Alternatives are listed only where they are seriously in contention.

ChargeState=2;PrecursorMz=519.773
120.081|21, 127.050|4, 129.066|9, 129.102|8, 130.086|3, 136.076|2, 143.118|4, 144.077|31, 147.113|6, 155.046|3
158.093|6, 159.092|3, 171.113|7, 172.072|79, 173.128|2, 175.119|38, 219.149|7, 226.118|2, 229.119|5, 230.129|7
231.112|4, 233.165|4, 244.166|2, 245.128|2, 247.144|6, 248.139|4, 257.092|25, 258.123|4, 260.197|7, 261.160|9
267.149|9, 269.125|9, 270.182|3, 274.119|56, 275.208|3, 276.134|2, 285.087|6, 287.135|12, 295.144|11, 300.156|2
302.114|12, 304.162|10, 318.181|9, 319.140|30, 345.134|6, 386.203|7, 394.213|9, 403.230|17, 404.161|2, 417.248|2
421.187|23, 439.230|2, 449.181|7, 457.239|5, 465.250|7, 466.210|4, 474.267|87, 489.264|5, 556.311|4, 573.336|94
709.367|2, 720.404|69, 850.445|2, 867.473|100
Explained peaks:
175.119  y1
304.162  y2
403.230  y3
474.267  y4
573.336  y5
720.404  y6
867.473  y7
172.072  b1
319.140  b2
466.210  b3
158.093  y1-NH3
287.135  y2-NH3
386.203  y3-NH3
457.239  y4-NH3
556.311  y5-NH3
850.445  y7-NH3
302.114  b2-NH3
449.181  b3-NH3
144.077  a1
143.118  internal VA-CO
171.113  internal VA
219.149  internal FV-CO
229.119  internal VE
247.144  internal FV
267.149  internal FF-CO
270.182  internal VAV
295.144  internal FF
300.156  internal AVE
318.181  internal FVA
394.213  internal FFV
417.248  internal FVAV
465.250  internal FFVA
120.081  F immonium
Putative peptide: [Carbamyl]-QFFVAVER - firm
Modified residues: carbamylation on the N-terminus; Monoisotopic mass: 1037.5294 Da; Bonds covered: 7 of 7; Order not shown by the fragments: none

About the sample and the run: Material from Homo sapiens was analysed. Conditions of this sample: clinical group: histologically normal; time: adult; material: CD4+ T cells; extract: basic reversed-phase peptide fractionation; method: basic reversed-phase fractionation, LTQ Orbitrap Elite; fraction: 12. Proteins were proteolysed with trypsin. The technique used to fragment the peptides was HCD.